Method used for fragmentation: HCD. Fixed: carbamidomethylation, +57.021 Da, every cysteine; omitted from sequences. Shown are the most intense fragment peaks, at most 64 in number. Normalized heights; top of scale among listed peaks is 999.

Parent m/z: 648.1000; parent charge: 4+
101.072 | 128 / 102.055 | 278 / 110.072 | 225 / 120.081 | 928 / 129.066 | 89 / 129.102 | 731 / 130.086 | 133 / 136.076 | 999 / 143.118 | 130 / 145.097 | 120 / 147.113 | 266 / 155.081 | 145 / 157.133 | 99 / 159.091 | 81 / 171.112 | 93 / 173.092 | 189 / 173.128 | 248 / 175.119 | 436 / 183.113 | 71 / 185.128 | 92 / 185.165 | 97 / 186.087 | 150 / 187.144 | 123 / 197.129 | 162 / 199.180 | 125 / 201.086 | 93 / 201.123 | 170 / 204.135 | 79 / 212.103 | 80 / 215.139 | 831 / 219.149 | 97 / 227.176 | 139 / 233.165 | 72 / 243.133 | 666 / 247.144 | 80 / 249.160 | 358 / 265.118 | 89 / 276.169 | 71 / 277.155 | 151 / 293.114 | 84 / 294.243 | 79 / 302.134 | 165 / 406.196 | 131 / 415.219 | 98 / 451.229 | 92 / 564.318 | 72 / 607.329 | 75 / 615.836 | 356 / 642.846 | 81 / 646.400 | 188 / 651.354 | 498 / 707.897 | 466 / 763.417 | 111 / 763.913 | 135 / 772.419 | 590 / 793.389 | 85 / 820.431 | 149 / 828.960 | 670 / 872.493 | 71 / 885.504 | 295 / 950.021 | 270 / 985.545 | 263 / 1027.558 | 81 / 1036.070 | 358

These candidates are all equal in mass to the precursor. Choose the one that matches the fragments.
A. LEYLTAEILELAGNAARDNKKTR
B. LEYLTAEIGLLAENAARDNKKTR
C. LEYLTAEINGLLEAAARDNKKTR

Selected: A, LEYLTAEILELAGNAARDNKKTR.

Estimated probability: 0.90
Assigned peaks:
m/z 101.07: internal AG-CO
m/z 102.06: E immonium
m/z 129.07: internal AG
m/z 136.08: Y immonium
m/z 145.10: internal TA-CO
m/z 155.08: internal TA-H2O
m/z 157.13: internal LA-CO
m/z 173.09: internal TA
m/z 175.12: y1+
m/z 185.13: internal LA
m/z 186.09: internal NA
m/z 199.18: internal IL-CO
m/z 201.09: internal AE
m/z 215.14: a2+
m/z 227.18: internal IL
m/z 243.13: b2+
m/z 249.16: internal YL-CO
m/z 265.12: internal EY-CO
m/z 276.17: y2+
m/z 277.16: internal YL
m/z 293.11: internal EY
m/z 302.13: internal TAE
m/z 406.20: b3+
m/z 415.22: internal LTAE
m/z 607.33: y11-NH3++
m/z 615.84: y11++
m/z 642.85: y12-NH3++
m/z 646.40: y5+
m/z 651.35: y12++
m/z 707.90: y13++
m/z 763.42: y14-H2O++
m/z 763.91: y14-NH3++
m/z 772.42: y14++
m/z 828.96: y15++
m/z 885.50: y16++
m/z 950.02: y17++
m/z 985.55: y18++
m/z 1027.56: y19-NH3++
m/z 1036.07: y19++